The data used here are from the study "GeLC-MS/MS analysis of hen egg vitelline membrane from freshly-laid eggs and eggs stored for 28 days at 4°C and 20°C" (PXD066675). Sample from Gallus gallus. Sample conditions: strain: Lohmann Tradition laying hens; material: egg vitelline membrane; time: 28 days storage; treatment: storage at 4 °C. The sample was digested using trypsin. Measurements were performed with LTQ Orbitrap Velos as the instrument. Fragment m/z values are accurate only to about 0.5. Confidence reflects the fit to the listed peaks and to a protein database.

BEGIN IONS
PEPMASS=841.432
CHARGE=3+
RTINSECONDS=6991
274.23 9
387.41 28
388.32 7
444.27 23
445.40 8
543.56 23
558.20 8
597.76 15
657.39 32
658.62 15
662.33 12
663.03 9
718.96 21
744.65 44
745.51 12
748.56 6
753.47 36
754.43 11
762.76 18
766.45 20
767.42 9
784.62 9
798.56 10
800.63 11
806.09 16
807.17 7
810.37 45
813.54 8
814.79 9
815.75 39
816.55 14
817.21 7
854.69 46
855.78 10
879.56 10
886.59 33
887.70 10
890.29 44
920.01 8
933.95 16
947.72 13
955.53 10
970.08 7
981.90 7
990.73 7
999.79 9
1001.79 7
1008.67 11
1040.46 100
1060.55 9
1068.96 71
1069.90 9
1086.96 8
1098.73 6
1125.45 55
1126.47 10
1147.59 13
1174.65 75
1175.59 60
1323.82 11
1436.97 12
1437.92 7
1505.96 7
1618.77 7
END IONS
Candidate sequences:
1. M[+15.9949]M[+15.9949]ISTAVIEDAELSLAASNVGLVR (very high)
Modified residues: oxidation on M1 and oxidation on M2
Chemical formula: C106H184N28O38S2
Order taken from the database: M1-V7, D10-E12
Assignments:
m/z 274.23: y2
m/z 387.41: y3
m/z 444.27: y4
m/z 543.56: y5
m/z 657.39: y6
m/z 744.65: y7
m/z 815.75: y8
m/z 886.59: y9
m/z 999.79: y10
m/z 1086.96: y11
m/z 766.45: b7
m/z 879.56: b8
m/z 1008.67: b9
m/z 1323.82: b12
m/z 662.33: b12 2+
m/z 1436.97: b13
m/z 718.96: b13 2+
m/z 762.76: b14 2+
m/z 854.69: b16 2+
m/z 890.29: b17 2+
m/z 1040.46: b20 2+
m/z 1068.96: b21 2+
m/z 1125.45: b22 2+
m/z 1174.65: b23 2+
m/z 798.56: y8-NH3
m/z 813.54: y16-H2O 2+
m/z 748.56: b7-H2O
m/z 1505.96: b14-H2O
m/z 753.47: b14-H2O 2+
m/z 1618.77: b15-H2O
m/z 810.37: b15-H2O 2+
m/z 388.32: y3 M+1
m/z 445.40: y4 M+1
m/z 745.51: y7 M+1
m/z 767.42: b7 M+1
m/z 887.70: y9 M+1
m/z 1437.92: b13 M+1